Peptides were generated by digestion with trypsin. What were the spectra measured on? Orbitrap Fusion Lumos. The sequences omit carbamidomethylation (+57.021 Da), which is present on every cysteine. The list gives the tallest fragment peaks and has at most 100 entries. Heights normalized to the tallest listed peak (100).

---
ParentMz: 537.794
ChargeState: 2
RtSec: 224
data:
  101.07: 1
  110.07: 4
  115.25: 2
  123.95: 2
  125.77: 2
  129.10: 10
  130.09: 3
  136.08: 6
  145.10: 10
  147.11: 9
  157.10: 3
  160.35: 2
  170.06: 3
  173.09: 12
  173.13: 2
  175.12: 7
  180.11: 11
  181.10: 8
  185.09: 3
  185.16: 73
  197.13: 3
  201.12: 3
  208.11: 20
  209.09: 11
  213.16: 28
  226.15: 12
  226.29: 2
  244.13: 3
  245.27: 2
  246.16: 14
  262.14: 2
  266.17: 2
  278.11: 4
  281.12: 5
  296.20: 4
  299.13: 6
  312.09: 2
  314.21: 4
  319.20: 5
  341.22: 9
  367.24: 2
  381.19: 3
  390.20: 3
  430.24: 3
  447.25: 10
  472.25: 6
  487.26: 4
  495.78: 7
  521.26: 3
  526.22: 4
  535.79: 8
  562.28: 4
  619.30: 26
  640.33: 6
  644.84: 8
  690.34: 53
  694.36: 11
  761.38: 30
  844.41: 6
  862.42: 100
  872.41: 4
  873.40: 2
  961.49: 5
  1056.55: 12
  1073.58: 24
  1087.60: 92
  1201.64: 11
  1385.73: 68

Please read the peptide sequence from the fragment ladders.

Since the precursor at m/z 537.794 has charge 2+, its neutral mass is 1073.573 Da.

The y series goes from the C-terminus, and its starting value is water plus a proton (19.018):
y1 147.11: +128.09 = K
y3 319.20: +172.09 = maybe A + T; order not shown
y4 447.25: +128.05 = Q
y5 562.28: +115.03 = D
y6 619.30: +57.02 = G
y7 690.34: +71.04 = A
y8 761.38: +71.04 = A
y9 862.42: +101.04 = T
y10 961.49: +99.07 = V
Gap between the last y ion and the whole peptide (MH+): 113.09 = L/I

The b-ion series, read from the N-terminus, with a start of 1.007 (one proton):
b2 213.16: +212.15 = maybe L/I + V; order not shown
b3 314.21: +101.05 = T

What the steps support is LVTAAGDQ<172.09>K; they leave the rest open. Leu and Ile weigh the same, so both are written L.

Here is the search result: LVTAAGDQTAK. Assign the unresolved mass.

172.09 Da is TA, whose residues add up to 172.085.
Its calculated mass is 1073.572 Da, and the precursor gives 1073.573.

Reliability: very high
Annotated peaks:
y1	147.11
y3	319.20
y4	447.25
y5	562.28
y6	619.30
y7	690.34
y8	761.38
y8++	381.19
y9	862.42
y10	961.49
b2	213.16
b3	314.21
y1-H2O	129.10
y1-NH3	130.09
y2-NH3	201.12
y9-H2O	844.41
y10-H2O++	472.25
b3-H2O	296.20
b4-H2O	367.24
a2	185.16
int TA-CO	145.10
int TA	173.09
int TAA	244.13
Imm-Q	101.07